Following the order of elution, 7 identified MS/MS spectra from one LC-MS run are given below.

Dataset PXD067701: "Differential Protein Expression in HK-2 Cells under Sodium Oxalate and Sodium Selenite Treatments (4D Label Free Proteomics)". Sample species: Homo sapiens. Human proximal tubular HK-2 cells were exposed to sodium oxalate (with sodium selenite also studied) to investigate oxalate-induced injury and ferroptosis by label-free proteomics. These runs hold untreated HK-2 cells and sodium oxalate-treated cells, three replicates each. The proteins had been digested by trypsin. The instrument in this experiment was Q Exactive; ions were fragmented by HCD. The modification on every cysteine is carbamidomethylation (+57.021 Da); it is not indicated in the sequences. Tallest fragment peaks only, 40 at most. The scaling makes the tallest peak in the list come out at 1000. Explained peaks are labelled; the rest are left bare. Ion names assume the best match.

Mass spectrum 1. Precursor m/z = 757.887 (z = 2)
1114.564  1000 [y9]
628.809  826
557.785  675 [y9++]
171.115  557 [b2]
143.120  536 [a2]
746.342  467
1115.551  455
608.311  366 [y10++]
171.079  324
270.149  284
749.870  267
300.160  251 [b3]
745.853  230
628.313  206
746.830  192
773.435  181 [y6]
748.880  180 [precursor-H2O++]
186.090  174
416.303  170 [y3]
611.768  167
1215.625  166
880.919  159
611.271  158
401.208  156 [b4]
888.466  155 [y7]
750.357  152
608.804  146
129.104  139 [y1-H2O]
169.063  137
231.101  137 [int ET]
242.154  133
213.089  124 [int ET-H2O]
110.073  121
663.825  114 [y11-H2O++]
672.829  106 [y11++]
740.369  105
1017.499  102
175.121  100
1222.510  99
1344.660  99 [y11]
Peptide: GIETPEDQNDLRK
Confidence: near certain
Formula: C62H103N19O25
Share of listed intensity explained: 49%
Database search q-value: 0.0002
Source protein: Splicing factor 1 (SF1, Q15637)

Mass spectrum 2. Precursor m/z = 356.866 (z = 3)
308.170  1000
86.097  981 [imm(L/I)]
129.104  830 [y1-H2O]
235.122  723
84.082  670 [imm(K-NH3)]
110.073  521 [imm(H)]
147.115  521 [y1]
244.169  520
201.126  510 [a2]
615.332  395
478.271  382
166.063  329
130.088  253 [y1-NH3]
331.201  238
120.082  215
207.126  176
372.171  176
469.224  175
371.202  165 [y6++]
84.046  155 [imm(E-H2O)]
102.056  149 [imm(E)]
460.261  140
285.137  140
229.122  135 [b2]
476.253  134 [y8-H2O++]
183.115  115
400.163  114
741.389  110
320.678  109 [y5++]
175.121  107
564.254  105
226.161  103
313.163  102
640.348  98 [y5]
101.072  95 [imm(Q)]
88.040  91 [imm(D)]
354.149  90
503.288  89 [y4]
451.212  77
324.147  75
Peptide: VEVTHDLQK
Confidence: near certain
Formula: C46H77N13O16
Share of listed intensity explained: 50%
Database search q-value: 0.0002
Source protein: Serpin H1 (SERPINH1, P50454)

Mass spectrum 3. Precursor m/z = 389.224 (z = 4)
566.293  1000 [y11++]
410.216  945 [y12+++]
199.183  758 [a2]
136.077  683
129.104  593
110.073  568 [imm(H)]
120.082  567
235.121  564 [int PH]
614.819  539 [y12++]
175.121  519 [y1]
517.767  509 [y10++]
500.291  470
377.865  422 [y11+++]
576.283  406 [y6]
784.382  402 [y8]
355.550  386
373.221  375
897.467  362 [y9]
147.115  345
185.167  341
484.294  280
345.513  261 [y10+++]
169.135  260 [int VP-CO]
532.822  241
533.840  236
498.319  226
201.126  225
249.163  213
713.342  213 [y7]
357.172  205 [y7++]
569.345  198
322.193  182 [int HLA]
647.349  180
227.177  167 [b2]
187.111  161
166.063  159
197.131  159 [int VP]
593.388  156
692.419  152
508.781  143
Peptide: LIVPPHLAHGESGAR
Confidence: near certain
Formula: C69H112N22O19
Share of listed intensity explained: 57%
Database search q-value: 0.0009
Source protein: Peptidyl-prolyl cis-trans isomerase FKBP10 (FKBP10, Q96AY3)

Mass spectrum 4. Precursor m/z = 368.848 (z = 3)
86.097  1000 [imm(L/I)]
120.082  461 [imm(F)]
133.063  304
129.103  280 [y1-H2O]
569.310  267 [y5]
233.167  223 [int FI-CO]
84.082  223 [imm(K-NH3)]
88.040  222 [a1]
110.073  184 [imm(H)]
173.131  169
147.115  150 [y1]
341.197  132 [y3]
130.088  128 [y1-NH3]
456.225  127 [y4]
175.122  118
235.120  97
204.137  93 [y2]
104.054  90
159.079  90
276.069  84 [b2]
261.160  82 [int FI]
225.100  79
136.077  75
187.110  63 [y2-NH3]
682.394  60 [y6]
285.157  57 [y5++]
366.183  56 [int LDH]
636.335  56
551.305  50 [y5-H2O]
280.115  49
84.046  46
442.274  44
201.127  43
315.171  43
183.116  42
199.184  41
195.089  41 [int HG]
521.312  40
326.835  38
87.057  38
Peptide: DCFILDHGK
Confidence: near certain
Formula: C48H73N13O15S
Share of listed intensity explained: 73%
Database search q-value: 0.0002

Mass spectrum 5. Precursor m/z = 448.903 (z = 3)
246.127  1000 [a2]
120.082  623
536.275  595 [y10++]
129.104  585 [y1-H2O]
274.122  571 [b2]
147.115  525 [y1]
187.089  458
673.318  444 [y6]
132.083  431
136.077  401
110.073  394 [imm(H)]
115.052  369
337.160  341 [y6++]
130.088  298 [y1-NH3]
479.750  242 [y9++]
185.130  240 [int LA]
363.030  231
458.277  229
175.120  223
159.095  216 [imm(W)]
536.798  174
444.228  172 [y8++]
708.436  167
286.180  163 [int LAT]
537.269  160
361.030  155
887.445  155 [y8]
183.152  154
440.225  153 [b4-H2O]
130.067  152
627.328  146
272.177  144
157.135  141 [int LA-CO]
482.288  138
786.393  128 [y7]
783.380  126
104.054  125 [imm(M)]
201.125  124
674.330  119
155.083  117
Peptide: SWLATLHGSNMK
Confidence: near certain
Formula: C59H93N17O17S
Share of listed intensity explained: 57%
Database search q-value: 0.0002
Source protein: Cytochrome c oxidase subunit 1 (MT-CO1, P00395)

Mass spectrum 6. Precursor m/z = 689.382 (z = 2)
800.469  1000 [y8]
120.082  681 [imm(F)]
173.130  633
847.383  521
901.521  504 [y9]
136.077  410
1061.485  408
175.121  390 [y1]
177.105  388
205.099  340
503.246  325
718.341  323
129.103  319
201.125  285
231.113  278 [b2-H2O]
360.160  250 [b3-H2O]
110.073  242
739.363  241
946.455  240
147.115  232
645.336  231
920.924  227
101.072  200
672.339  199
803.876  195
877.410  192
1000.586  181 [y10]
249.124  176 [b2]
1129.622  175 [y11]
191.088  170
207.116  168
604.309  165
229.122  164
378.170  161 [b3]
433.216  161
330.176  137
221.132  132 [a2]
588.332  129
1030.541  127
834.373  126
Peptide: FTEVTPVTGASLR
Confidence: very likely
Formula: C61H100N16O20
Share of listed intensity explained: 34%
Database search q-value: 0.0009
Source protein: Double-stranded RNA-specific adenosine deaminase (ADAR, P55265)

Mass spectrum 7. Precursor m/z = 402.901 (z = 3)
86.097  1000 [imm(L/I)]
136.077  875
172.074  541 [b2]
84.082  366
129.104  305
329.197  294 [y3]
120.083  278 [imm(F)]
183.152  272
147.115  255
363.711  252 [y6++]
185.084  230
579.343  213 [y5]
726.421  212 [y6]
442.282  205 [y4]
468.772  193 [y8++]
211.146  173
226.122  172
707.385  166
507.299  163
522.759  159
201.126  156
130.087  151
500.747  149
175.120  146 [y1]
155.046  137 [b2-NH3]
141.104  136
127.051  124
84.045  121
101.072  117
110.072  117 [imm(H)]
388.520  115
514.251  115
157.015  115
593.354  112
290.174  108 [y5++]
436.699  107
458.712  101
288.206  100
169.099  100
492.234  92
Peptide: GNVPIFHIPGR
Confidence: near certain
Formula: C56H87N17O13
Share of listed intensity explained: 42%
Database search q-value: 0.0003
Source protein: Pre-mRNA-splicing factor ATP-dependent RNA helicase PRP16 (DHX38, Q92620)